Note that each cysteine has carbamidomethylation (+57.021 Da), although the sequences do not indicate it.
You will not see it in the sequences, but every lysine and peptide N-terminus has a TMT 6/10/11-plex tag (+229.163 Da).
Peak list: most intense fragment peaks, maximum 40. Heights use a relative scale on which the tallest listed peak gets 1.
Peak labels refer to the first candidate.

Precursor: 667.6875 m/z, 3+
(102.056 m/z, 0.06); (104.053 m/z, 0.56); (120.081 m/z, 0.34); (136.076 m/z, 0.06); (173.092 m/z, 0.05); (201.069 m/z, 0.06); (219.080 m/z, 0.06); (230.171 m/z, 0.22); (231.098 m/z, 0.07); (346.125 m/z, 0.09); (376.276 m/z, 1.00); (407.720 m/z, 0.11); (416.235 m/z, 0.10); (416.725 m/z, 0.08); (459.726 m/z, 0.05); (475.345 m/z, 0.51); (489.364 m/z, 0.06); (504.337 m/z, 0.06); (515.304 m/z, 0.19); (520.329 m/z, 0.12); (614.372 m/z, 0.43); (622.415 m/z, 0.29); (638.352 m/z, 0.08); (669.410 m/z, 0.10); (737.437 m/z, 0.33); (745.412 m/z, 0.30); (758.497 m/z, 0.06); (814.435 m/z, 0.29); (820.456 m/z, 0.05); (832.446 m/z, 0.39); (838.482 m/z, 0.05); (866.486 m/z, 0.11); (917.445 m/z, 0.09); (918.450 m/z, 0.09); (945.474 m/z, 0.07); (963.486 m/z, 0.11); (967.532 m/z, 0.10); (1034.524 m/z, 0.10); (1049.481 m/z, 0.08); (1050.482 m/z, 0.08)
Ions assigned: y1 = 376.276, y2 = 475.345, y3 = 622.415, y4 = 737.437, y5 = 866.486, y6 = 967.532, b2 = 416.235, b3 = 515.304, b4 = 614.372, b5 = 745.412, b6 = 832.446, b7 = 963.486, b8 = 1034.524, b6-H2O = 814.435, b7-H2O = 945.474, int. AT = 173.092, int. MS-H2O = 201.069, int. MS = 219.080, int. TE = 231.098, int. TED = 346.125, E immonium = 102.056, M immonium = 104.053, F immonium = 120.081, whole tag = 230.171
Interpretation: ADVVMSMATEDFVK
Confidence in the match: 0.99
Elemental formula: C82[13C]8H147N17[15N]2O27S2 | Calculated mass: 2000.0364 Da | Mass error: +2.1 ppm | Bonds covered: 12 of 13 | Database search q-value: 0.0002

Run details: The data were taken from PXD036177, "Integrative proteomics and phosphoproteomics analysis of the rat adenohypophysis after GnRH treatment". The sample was obtained from Rattus norvegicus. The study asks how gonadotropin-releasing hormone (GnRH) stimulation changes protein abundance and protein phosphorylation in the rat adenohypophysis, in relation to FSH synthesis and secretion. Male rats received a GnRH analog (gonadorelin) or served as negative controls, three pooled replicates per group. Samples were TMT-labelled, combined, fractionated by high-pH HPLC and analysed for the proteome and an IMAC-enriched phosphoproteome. Sample details: material: adenohypophysis; multiplexed conditions: negative control and GnRH (gonadorelin) treated. The protease used was trypsin. The peptide ions were fragmented by HCD; the mass spectrometer was Q Exactive HF.